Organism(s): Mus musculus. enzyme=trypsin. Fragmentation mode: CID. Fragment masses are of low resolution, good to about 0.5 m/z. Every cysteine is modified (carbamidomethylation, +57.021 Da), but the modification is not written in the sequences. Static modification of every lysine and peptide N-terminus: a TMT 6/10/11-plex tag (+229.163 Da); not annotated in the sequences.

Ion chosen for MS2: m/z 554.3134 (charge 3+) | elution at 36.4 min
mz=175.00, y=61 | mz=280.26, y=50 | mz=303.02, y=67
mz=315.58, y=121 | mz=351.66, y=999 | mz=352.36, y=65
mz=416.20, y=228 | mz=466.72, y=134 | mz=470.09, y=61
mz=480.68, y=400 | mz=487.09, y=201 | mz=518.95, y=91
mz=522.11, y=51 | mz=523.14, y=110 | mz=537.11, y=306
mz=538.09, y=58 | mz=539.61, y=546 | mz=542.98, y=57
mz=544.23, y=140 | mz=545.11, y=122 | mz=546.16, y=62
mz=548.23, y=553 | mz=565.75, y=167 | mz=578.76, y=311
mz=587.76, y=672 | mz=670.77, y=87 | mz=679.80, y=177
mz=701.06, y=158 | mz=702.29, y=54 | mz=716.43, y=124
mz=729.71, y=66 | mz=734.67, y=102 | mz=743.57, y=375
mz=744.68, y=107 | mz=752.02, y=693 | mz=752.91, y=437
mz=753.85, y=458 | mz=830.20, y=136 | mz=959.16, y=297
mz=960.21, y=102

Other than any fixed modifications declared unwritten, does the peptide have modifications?
Nope.

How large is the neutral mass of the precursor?
It comes to 1659.918 Da, via (m/z − 1.00728) × 3.

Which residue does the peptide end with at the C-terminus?
R, arginine.

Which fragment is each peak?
[(175.00, "y1"), (303.02, "y2"), (487.09, "y4"), (701.06, "y6"), (830.20, "y7"), (959.16, "y8"), (537.11, "b5++"), (587.76, "b6++"), (679.80, "b8++"), (743.57, "b9++"), (470.09, "y4-NH3"), (578.76, "b6-H2O++"), (670.77, "b8-H2O++"), (734.67, "b9-H2O++"), (351.66, "b2++ or y6++"), (416.20, "b3++ or y7++"), (480.68, "b4++ or y8++"), (548.23, "precursor-H2O+++")]

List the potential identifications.
KDEELTPSQR - 99%

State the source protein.
Membrane-bound glycerophospholipid O-acyltransferase 2 (Mboat2, Q8R3I2), residues 155 to 164.